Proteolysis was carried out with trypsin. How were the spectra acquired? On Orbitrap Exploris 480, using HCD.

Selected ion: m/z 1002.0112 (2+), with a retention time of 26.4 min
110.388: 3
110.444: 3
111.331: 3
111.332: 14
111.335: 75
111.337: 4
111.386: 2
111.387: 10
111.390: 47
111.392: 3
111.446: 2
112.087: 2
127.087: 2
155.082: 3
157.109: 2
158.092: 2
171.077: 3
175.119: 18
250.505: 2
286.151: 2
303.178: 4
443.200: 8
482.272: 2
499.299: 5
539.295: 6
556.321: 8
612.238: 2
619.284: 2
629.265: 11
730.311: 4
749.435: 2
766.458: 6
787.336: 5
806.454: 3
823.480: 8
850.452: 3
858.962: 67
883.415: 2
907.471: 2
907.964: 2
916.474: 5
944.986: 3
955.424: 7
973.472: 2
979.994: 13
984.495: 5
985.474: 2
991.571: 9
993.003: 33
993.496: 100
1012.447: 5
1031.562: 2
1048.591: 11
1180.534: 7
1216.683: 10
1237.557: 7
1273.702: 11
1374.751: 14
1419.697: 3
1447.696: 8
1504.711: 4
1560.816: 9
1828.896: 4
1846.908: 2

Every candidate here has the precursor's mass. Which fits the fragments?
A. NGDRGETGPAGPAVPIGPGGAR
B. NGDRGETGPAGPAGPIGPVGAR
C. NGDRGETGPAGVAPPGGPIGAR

Candidate B.

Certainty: 0.99
Peaks accounted for: 175.119 y1, 303.178 y3, 499.299 y5, 556.321 y6, 766.458 y8, 823.480 y9, 991.571 y11, 1048.591 y12, 1216.683 y14, 1273.702 y15, 1374.751 y16, 1560.816 y18, 858.962 y19^2+, 916.474 y20^2+, 944.986 y21^2+, 443.200 b4, 629.265 b6, 730.311 b7, 787.336 b8, 955.424 b10, 1012.447 b11, 1180.534 b13, 1237.557 b14, 619.284 b14^2+, 1447.696 b16, 1504.711 b17, 1828.896 b21, 157.109 y1-H2O, 158.092 y1-NH3, 286.151 y3-NH3, 482.272 y5-NH3, 539.295 y6-NH3, 749.435 y8-NH3, 806.454 y9-NH3, 1031.562 y12-NH3, 850.452 y19-NH3^2+, 907.471 y20-H2O^2+, 907.964 y20-NH3^2+, 612.238 b6-NH3, 1419.697 a16, 993.003 precursor-H2O^2+, 993.496 precursor-NH3^2+, 127.087 int. GP-CO, 155.082 int. GP, 112.087 imm(R-NH3)